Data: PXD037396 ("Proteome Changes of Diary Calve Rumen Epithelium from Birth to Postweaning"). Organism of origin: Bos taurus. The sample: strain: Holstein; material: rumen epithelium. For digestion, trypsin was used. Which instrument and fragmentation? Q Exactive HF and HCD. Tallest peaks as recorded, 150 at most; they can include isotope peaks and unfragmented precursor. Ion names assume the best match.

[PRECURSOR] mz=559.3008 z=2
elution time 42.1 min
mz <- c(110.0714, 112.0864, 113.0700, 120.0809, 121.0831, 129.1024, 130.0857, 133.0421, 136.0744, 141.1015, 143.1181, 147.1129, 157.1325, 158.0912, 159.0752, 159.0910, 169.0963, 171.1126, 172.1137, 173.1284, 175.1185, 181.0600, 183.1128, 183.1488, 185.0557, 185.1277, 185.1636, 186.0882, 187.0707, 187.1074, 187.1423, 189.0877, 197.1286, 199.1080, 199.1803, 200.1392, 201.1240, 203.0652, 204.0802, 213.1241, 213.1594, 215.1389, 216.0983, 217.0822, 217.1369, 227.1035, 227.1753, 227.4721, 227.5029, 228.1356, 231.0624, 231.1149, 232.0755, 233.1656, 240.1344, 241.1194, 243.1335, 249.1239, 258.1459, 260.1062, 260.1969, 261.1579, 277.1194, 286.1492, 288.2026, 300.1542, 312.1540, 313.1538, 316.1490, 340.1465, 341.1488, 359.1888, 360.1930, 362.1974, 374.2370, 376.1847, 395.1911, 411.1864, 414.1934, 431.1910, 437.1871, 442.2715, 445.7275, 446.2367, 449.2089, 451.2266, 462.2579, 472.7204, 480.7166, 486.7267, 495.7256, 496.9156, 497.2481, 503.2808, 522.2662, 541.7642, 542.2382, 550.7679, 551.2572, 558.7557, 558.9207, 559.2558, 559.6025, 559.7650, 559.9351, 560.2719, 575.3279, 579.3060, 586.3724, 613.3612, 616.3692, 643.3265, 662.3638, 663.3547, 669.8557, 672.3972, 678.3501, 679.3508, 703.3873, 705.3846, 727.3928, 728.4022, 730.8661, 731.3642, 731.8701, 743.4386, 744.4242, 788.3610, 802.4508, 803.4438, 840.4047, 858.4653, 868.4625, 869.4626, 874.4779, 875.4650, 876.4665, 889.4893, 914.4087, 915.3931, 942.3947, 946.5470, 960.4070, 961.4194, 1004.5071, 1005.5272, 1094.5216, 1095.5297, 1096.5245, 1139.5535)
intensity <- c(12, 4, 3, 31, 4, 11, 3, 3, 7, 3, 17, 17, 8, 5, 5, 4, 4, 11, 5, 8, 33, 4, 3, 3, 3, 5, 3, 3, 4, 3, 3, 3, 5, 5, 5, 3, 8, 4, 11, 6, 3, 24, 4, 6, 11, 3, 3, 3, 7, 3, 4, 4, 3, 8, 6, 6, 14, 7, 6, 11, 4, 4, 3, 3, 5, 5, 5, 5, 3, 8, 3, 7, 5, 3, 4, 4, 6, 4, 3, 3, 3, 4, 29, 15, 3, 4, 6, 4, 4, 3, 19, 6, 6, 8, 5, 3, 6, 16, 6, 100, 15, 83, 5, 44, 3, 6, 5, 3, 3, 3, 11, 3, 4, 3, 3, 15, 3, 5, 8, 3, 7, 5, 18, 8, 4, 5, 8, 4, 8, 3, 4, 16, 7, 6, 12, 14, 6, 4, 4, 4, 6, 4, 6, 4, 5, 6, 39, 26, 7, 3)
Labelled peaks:
mz,ion
147.1129,y1
260.1969,y2
374.2370,y3
503.2808,y4
616.3692,y5
744.4242,y6
875.4650,y7
1004.5071,y8
243.1335,b2
129.1024,y1-H2O
130.0857,y1-NH3
727.3928,y6-NH3
215.1389,a2
728.4022,y6-NH3 isotope
876.4665,y7 isotope
ID: LEMQIENLK
Est. probability: 90%
Molecular formula: C48H84N12O16S | Theoretical neutral mass: 1116.5849 Da | Mass error: +1.9 ppm | Matched intensity: 11% | Peptide ends: one end was not made by the enzyme | Order not fixed by the main ion series: none